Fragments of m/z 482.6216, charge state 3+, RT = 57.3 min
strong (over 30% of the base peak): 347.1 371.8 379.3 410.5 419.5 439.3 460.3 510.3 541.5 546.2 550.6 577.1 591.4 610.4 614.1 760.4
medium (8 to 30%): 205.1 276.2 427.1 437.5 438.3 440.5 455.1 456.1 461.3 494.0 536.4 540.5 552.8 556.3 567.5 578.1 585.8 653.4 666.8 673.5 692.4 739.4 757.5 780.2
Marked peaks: 276.2: y2 | 347.1: y3 | 460.3: y4 | 461.3: y4 isotope | 494.0: b9(2+) | 510.3: y9(2+) | 540.5: b5 | 546.2: y10(2+) | 550.6: b10(2+) | 585.8: b11(2+) | 591.4: y5 | 653.4: b6 | 666.8: y12(2+) | 692.4: y6
Top candidate: LK[Carbamidomethyl]GAILTTMLATR (weak) / [Carbamidomethyl]-LKGAILTTMLATR (very weak)
The site of the modification is ambiguous.
Neutral mass: 1444.843 Da

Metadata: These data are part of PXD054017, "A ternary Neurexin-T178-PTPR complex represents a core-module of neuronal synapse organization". Species in the dataset: Mus musculus and Rattus norvegicus. Recorded for this sample: material: brain membrane fraction; treatment: affinity purification with anti-GBRA1; method: Orbitrap Elite, CID top10. Protease: trypsin. Low-resolution MS/MS; allow 0.5 m/z on fragment masses.